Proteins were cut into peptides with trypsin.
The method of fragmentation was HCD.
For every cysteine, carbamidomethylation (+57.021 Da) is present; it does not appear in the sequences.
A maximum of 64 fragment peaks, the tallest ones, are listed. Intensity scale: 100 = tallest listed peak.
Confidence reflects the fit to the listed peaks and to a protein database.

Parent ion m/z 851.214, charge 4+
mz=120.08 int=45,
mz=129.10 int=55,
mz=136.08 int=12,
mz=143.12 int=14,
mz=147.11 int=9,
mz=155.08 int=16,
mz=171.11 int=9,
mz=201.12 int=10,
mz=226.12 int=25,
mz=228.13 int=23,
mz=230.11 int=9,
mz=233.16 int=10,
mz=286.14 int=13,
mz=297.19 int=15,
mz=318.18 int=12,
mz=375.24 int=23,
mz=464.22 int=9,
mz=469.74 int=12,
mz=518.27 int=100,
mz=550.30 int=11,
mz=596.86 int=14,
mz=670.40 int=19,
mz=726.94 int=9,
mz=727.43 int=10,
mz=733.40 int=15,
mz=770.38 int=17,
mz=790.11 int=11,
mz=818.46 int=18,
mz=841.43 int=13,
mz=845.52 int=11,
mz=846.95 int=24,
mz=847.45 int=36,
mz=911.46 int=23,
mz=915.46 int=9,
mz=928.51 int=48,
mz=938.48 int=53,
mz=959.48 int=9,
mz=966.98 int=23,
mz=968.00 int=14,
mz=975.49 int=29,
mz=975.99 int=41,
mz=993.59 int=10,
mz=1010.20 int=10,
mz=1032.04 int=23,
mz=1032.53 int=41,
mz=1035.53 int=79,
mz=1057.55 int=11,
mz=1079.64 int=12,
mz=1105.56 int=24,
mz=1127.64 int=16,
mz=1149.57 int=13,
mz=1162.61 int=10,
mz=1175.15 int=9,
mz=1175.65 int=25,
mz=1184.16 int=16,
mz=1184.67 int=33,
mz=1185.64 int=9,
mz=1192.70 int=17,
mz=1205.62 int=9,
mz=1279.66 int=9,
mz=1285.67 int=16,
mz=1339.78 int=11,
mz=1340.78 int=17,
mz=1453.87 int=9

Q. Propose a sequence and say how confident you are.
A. KFVKTQLFSLFIQEAEKSKNPPAGYFQQK
Est. probability: 99%
Next best: n/a

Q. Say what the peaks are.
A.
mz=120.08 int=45 imm(F),
mz=129.10 int=55 y1-H2O,
mz=136.08 int=12 imm(Y),
mz=143.12 int=14 unassigned,
mz=147.11 int=9 y1,
mz=155.08 int=16 unassigned,
mz=171.11 int=9 unassigned,
mz=201.12 int=10 internal SL,
mz=226.12 int=25 internal PAG,
mz=228.13 int=23 unassigned,
mz=230.11 int=9 internal TQ,
mz=233.16 int=10 unassigned,
mz=286.14 int=13 unassigned,
mz=297.19 int=15 unassigned,
mz=318.18 int=12 unassigned,
mz=375.24 int=23 b3,
mz=464.22 int=9 unassigned,
mz=469.74 int=12 y8++,
mz=518.27 int=100 y9++,
mz=550.30 int=11 y4,
mz=596.86 int=14 b10++,
mz=670.40 int=19 b11++,
mz=726.94 int=9 b12++,
mz=727.43 int=10 b12++ isotope,
mz=733.40 int=15 unassigned,
mz=770.38 int=17 y6,
mz=790.11 int=11 unassigned,
mz=818.46 int=18 unassigned,
mz=841.43 int=13 y7,
mz=845.52 int=11 b7,
mz=846.95 int=24 y15++,
mz=847.45 int=36 y15++ isotope,
mz=911.46 int=23 y16++,
mz=915.46 int=9 unassigned,
mz=928.51 int=48 unassigned,
mz=938.48 int=53 y8,
mz=959.48 int=9 unassigned,
mz=966.98 int=23 y17-NH3++,
mz=968.00 int=14 unassigned,
mz=975.49 int=29 y17++,
mz=975.99 int=41 y17++ isotope,
mz=993.59 int=10 unassigned,
mz=1010.20 int=10 unassigned,
mz=1032.04 int=23 y18++,
mz=1032.53 int=41 y18++ isotope,
mz=1035.53 int=79 y9,
mz=1057.55 int=11 unassigned,
mz=1079.64 int=12 b9,
mz=1105.56 int=24 y19++,
mz=1127.64 int=16 unassigned,
mz=1149.57 int=13 y10,
mz=1162.61 int=10 unassigned,
mz=1175.15 int=9 b20-H2O++,
mz=1175.65 int=25 b20-NH3++,
mz=1184.16 int=16 b20++,
mz=1184.67 int=33 b20++ isotope,
mz=1185.64 int=9 unassigned,
mz=1192.70 int=17 b10,
mz=1205.62 int=9 y21++,
mz=1279.66 int=9 unassigned,
mz=1285.67 int=16 unassigned,
mz=1339.78 int=11 b11,
mz=1340.78 int=17 b11 isotope,
mz=1453.87 int=9 unassigned

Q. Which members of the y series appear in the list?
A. y1, y4, y6, y7, y8, y9, y10, y15, y16, y17, y18, y19 and y21.

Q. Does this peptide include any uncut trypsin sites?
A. missed=4; after K1, K4, K17 and K19.

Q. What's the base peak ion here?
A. For m/z 518.27, the assignment is y9++: the last 9 residues (PPAGYFQQK), charge 2+.